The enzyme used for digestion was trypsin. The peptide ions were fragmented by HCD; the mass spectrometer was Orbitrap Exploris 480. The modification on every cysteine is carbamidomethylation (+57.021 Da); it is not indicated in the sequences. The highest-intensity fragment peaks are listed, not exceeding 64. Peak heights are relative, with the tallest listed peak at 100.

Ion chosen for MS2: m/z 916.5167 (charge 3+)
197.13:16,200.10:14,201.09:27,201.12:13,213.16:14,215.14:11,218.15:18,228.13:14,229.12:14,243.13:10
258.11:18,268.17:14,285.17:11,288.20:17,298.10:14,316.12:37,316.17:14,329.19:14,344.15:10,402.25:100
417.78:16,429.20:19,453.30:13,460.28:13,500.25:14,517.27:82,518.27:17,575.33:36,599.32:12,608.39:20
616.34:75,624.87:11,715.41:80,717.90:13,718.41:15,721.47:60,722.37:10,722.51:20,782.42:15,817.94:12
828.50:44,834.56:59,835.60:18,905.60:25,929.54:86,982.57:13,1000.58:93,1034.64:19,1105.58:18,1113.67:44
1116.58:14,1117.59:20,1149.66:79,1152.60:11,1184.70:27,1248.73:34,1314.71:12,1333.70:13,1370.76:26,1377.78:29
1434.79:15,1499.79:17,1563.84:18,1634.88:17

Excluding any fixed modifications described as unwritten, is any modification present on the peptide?
Yes. The peptide carries the following: deamidation on N23.

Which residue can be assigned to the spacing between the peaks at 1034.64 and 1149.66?
The residue matching the gap of 115.02 is aspartate (D), residue mass 115.03.

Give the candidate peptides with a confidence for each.
AGRPLLIIAEDVEGEALATLVVN[Deamidated]NIR
P(correct): 85%
Next best: AGRPLLIIAEDVEGEALATLVVNN[Deamidated]IR, probability 15%

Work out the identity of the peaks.
288.20 is y_2 +IR | 402.25 is y_3 +N | 517.27 is y_4 +N[Deamidated] | 616.34 is y_5 +V | 715.41 is y_6 +V | 828.50 is y_7 +L | 929.54 is y_8 +T | 1000.58 is y_9 +A | 1113.67 is y_10 +L | 1184.70 is y_11 +A | 1370.76 is y_13 +GE | 285.17 is b_3 +AGR | 608.39 is b_6 +PLL | 721.47 is b_7 +I | 834.56 is b_8 +I | 417.78 is b_8^2+ | 905.60 is b_9 +A | 453.30 is b_9^2+ | 1034.64 is b_10 +E | 1149.66 is b_11 +D | 575.33 is b_11^2+ | 1248.73 is b_12 +V | 624.87 is b_12^2+ | 1377.78 is b_13 +E | 1434.79 is b_14 +G | 717.90 is b_14^2+ | 1563.84 is b_15 +E | 782.42 is b_15^2+ | 1634.88 is b_16 +A | 817.94 is b_16^2+ | 500.25 is y_4-NH3 | 599.32 is y_5-NH3 | 982.57 is y_9-H2O | 197.13 is internal TL-H2O | 201.09 is internal AE | 201.12 is internal VE-CO | 213.16 is internal LV | 215.14 is internal TL | 228.13 is internal NI | 229.12 is internal VE | 258.11 is internal GEA | 298.10 is internal AED-H2O | 316.12 is internal AED | 344.15 is internal EDV | 429.20 is internal IAED | 718.41 is b_14^2+ M+1

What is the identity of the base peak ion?
The peak at m/z 402.25 is the ion y_3, which here means the last 3 residues (NIR), charge 1+.